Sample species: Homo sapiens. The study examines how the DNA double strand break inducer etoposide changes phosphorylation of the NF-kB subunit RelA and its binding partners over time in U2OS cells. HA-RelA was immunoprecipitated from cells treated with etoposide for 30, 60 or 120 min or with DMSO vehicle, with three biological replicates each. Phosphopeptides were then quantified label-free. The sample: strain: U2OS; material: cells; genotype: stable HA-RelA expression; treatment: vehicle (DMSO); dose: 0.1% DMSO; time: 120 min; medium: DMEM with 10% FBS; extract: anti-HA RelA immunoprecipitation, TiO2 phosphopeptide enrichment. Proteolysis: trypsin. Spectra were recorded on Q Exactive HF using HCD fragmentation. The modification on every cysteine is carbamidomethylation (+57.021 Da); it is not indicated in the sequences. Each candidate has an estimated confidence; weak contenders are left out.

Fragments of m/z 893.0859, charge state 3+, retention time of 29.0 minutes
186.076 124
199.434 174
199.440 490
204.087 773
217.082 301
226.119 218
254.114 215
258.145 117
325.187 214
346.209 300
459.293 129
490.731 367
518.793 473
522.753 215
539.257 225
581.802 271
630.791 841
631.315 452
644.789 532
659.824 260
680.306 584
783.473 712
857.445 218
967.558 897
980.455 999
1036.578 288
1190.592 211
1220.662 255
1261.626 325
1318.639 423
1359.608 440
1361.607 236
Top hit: TDSQSVRHS(ph)PIAPSS(ph)PSPQVLAQK 50%; TDS(ph)QSVRHSPIAPSS(ph)PSPQVLAQK 20%; TDSQS(ph)VRHSPIAPSS(ph)PSPQVLAQK 15%
Positional isomers that this scan does not fully resolve.
From protein: Inner centromere protein (INCENP, Q9NQS7)
Taxon: Homo sapiens
Measured neutral mass: 2676.236 Da
Peak assignments for the first candidate:
980.46	b9-H3PO4
967.56	y9
783.47	y7
680.31	b12++
644.79	b11++
518.79	y10-H3PO4++
631.32	b12-H3PO4++
1359.61	b12
1318.64	y12
490.73	b9-H3PO4++
1261.63	b12-H3PO4
217.08	b2
346.21	y3
1036.58	y10-H3PO4
659.82	y12++
1220.66	y12-H3PO4
539.26	b10-H3PO4++
226.12	internal-PQ
325.19	internal-PQV
1190.59	b11-H3PO4
459.29	y4
258.15	y2-NH3